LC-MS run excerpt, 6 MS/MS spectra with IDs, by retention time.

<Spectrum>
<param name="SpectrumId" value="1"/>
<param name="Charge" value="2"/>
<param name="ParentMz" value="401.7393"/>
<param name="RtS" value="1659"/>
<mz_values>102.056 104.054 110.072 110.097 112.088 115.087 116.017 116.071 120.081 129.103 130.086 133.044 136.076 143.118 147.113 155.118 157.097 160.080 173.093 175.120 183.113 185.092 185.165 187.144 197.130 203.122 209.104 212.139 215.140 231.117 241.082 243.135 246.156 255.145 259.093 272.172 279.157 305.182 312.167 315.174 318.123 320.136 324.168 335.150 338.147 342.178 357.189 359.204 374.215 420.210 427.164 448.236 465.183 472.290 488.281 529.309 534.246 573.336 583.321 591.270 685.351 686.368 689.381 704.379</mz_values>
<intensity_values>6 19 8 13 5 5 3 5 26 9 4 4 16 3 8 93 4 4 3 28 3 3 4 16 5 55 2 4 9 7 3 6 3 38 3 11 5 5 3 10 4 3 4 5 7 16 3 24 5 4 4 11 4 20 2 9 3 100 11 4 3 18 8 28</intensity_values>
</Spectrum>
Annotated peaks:
ion	m/z
y_1 +K	147.113
y_3 +SA	305.182
y_4 +D	420.210
y_7 +GVI	689.381
y_1-H2O	129.103
y_1-NH3	130.086
a_2	143.118
Match: IGVIDSAK
How sure: strong
Bonds covered: 4 of 7
Order taken from the database: G2-I4, S6-A7

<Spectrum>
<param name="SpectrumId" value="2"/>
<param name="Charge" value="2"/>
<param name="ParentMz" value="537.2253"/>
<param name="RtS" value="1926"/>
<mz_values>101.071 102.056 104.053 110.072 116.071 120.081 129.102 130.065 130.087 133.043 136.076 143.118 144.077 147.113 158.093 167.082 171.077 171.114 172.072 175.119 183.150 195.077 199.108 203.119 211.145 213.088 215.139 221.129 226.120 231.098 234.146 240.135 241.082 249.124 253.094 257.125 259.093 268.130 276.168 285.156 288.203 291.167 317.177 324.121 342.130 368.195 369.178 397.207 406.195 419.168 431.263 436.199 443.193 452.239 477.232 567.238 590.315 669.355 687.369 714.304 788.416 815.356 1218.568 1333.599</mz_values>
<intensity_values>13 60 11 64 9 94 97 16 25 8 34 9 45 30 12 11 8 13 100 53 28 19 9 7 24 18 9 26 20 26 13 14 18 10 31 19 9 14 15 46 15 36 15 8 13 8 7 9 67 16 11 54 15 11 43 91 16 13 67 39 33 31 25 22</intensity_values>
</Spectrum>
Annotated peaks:
ion	m/z
y_1 +R	175.119
y_2 +T	276.168
y_3 +C(cam)	436.199
y_4 +M	567.238
y_5 +F	714.304
y_6 +T	815.356
b_2 +EE	259.093
y_1-NH3	158.093
y_3-NH3	419.168
b_2-H2O	241.082
b_3-H2O	342.130
a_1	102.056
a_2	231.098
imm M	104.053
imm F	120.081
imm C(cam)	133.043
Match: EETFMC(cam)TR
How sure: very strong
Bonds covered: 6 of 7
Order taken from the database: none

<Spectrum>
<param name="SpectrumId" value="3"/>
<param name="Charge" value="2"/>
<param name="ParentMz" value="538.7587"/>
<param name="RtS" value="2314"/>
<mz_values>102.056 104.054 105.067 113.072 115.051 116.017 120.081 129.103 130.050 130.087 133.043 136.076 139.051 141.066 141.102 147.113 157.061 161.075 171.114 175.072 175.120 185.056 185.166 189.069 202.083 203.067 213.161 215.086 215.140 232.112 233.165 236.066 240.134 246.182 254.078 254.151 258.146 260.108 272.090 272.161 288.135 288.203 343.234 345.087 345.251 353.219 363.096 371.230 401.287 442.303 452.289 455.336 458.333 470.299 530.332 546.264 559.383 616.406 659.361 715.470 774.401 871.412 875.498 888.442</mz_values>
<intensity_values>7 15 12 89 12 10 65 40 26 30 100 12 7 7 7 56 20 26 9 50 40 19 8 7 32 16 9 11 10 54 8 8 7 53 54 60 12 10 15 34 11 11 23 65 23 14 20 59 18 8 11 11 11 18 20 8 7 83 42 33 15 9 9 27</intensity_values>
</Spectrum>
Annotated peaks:
ion	m/z
y_1 +R	175.120
y_2 +L	288.203
y_3 +L	401.287
y_4 +E	530.332
y_6 +DE	774.401
y_7 +N	888.442
b_2 +GM	189.069
y_7-NH3	871.412
a_2	161.075
imm E	102.056
imm M	104.054
Match: GMNDEELLR
How sure: strong
Bonds covered: 6 of 8
Order taken from the database: G1-M2, D4-E5

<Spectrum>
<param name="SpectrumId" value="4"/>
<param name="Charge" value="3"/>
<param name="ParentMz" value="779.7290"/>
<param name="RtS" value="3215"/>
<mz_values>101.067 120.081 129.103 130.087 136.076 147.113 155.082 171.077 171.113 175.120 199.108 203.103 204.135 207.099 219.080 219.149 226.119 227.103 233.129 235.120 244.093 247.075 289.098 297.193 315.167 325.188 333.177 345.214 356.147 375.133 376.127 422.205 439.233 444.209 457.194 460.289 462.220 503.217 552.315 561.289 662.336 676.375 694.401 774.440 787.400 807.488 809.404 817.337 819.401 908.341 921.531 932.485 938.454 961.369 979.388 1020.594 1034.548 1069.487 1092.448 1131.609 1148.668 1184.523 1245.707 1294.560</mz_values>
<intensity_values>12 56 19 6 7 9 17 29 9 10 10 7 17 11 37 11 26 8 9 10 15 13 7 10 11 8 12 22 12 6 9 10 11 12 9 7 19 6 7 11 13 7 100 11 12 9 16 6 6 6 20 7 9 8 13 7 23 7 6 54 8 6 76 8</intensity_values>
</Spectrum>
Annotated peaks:
ion	m/z
y_1 +R	175.120
y_4 +TAL	460.289
y_6 +PH	694.401
y_7 +I	807.488
y_8 +N	921.531
y_9 +V	1020.594
y_11 +GA	1148.668
y_12 +P	1245.707
b_2 +TP	199.108
b_4 +EE	457.194
b_8	908.341
b_9 +A	979.388
y_18-NH3^2	932.485
b_9-H2O	961.369
a_2	171.113
internal PG	155.082
internal PGA	226.119
internal PE	227.103
internal PH	235.120
internal C(cam)GA	289.098
internal NIP	325.188
internal PEE	356.147
internal SC(cam)GA	376.127
internal PGAVN	439.233
internal PEEF	503.217
internal PGAVNI	552.315
imm F	120.081
Match: TPEEFSC(cam)GAIPGAVNIPHTALR
How sure: very strong
Bonds covered: 12 of 21
Order taken from the database: T1-P2, F5-G8, G12-A13, P17-H18, T19-L21
Looks chimeric with: DMQDMEFTVEEGK, 2+, precursor 779.83. Ions: y_1 147.113, y_2 204.135, b_2 247.075, y_3 333.177, b_3 375.133, y_4 462.220, y_5 561.289, y_6 662.336, y_7 809.404, y_8 938.454, y_9 1069.487, y_10 1184.523

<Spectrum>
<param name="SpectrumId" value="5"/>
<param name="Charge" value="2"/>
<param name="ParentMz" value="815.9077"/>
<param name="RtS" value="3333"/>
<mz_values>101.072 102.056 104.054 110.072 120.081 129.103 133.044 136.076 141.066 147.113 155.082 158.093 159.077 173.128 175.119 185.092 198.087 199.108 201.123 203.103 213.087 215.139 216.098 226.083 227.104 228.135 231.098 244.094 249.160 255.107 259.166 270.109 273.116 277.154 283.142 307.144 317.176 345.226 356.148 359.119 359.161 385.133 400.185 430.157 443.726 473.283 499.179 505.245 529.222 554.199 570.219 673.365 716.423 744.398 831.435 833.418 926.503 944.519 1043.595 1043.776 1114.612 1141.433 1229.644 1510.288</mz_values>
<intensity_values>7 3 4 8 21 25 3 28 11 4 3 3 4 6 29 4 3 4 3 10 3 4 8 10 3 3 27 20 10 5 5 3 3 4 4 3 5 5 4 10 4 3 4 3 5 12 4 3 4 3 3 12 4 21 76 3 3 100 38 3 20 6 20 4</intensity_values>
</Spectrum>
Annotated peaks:
ion	m/z
y_1 +R	175.119
y_3 +AV	345.226
y_4 +Q	473.283
y_6 +AE	673.365
y_7 +A	744.398
y_8 +S	831.435
y_9 +I	944.519
y_10 +V	1043.595
y_11 +A	1114.612
y_12 +D	1229.644
b_2 +GT	159.077
b_3 +N	273.116
y_1-NH3	158.093
y_9-H2O	926.503
b_2-H2O	141.066
b_3-H2O	255.107
b_4-NH3	385.133
b_5-H2O	499.179
b_6-H2O	570.219
internal IS-CO	173.128
internal TN-H2O	198.087
internal IS	201.123
internal TN	216.098
internal NE-H2O	226.083
internal NE	244.094
internal NED	359.119
internal AAEQ	400.185
internal NEDA	430.157
imm Q	101.072
imm E	102.056
Match: GTNEDAVISAAEQAVR
How sure: very strong
Bonds covered: 12 of 15
Order taken from the database: G1-T2, A11-E12, A14-V15

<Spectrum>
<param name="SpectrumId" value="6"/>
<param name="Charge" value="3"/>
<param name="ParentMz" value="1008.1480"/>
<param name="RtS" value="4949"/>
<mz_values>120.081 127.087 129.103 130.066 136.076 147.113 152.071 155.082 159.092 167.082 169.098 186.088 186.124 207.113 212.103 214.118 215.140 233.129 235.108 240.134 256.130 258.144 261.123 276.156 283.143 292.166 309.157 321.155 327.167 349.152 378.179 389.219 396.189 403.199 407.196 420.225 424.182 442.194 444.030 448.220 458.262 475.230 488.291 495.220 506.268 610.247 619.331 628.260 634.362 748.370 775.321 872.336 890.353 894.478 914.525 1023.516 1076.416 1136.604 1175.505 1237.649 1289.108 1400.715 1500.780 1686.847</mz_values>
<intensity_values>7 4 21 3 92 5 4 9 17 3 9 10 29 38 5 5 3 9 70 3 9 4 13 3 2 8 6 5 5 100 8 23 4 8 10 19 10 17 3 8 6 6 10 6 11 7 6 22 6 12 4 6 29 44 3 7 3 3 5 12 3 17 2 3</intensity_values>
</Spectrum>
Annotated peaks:
ion	m/z
y_1 +K	147.113
y_2 +E	276.156
y_3 +M	407.196
y_4 +V	506.268
y_5 +K	634.362
y_7 +PY	894.478
y_8 +E	1023.516
y_9 +L	1136.604
y_10 +T	1237.649
y_10^2	619.331
y_11 +Y	1400.715
b_2 +YA	235.108
b_3 +N	349.152
b_4 +V	448.220
y_1-H2O	129.103
y_2-H2O	258.144
y_2-NH3^2	130.066
a_2	207.113
a_3	321.155
a_4	420.225
internal PG-CO	127.087
internal PG	155.082
internal AN	186.088
internal NV-CO	186.124
internal NV	214.118
internal TL	215.140
internal PY-CO	233.129
internal PGT	256.130
internal PY	261.123
internal YK	292.166
internal PGTA	327.167
internal PYK	389.219
internal PGTAD	442.194
internal PYKV	488.291
internal PYKVME	748.370
imm F	120.081
imm Y	136.076
imm W	159.092
Match: YANVPGTADADFDWVYTLEPYKVMEK
How sure: very strong
Bonds covered: 13 of 25
Order taken from the database: Y1-A2, P5-V15, P20-Y21

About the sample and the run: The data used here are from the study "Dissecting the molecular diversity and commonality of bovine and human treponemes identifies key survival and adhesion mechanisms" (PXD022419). Protein cleavage by trypsin. The spectra were recorded on Q Exactive.